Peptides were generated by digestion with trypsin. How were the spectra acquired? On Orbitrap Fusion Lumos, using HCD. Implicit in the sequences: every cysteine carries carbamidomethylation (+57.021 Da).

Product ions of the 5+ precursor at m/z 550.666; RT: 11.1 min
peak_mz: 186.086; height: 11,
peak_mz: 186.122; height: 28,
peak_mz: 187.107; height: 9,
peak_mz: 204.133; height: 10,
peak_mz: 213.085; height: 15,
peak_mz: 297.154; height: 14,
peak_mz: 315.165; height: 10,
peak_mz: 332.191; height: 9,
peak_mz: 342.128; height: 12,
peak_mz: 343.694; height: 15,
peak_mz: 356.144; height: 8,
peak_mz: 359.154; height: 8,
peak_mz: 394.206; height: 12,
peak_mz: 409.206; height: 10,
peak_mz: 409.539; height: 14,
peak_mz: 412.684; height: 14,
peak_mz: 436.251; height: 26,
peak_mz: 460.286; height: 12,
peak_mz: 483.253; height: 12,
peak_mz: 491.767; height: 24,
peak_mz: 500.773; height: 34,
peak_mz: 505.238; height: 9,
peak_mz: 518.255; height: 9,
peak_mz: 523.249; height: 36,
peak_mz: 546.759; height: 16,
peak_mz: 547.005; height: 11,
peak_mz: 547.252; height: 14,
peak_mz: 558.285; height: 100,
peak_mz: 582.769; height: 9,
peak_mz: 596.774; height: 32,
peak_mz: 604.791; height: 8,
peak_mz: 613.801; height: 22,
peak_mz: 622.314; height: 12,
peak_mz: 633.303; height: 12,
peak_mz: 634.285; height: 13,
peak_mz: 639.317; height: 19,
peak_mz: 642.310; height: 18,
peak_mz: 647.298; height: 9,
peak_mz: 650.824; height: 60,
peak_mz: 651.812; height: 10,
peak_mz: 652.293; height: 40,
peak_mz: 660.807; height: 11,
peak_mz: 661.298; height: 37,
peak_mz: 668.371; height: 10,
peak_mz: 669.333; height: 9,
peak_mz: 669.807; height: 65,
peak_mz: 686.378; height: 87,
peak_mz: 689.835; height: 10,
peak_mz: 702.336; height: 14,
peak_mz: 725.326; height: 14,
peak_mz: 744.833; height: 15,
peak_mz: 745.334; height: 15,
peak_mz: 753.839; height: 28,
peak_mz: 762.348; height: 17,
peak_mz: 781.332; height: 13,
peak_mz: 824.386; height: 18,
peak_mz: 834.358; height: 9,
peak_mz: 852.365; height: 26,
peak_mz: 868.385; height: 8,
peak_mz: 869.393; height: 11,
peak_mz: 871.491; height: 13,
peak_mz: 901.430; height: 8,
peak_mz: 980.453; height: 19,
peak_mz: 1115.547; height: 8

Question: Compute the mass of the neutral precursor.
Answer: M = (m/z − 1.00728) × 5 = 2748.294 Da.

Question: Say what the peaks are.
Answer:
204.133	y2 +GK
332.191	y3 +Q
460.286	y4 +K
686.378	y6 +PE
343.694	y6^2
871.491	y8 +GK
436.251	y8^2
500.773	y9^2 +E
558.285	y10^2 +D
622.314	y11^2 +Q
650.824	y12^2 +G
633.303	y17^3
297.154	b3 +[Gln->pyro-Glu]-QGK
394.206	b4 +P
523.249	b5 +E
652.293	b6 +E
781.332	b7 +E
852.365	b8 +A
980.453	b9 +K
596.774	b11^2 +PD
661.298	b12^2 +E
725.326	b13^2 +Q
753.839	b14^2 +G
868.385	b24^3
186.122	y2-H2O
187.107	y2-NH3
315.165	y3-NH3
668.371	y6-H2O
491.767	y9-H2O^2
613.801	y11-NH3^2
642.310	y12-NH3^2
505.238	b5-H2O
634.285	b6-H2O
834.358	b8-H2O
744.833	b14-H2O^2
547.252	precursor-NH3^5
186.086	int(QG)
213.085	int(PD)
342.128	int(PDE)
356.144	int(PEE)
483.253	int(PEKQ)
745.334	b14-H2O^2+i

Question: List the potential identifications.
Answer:
1. [Gln->pyro-Glu]-QGKPEEEAKPDEQGQDEGKPEKQGK (confidence 0.99)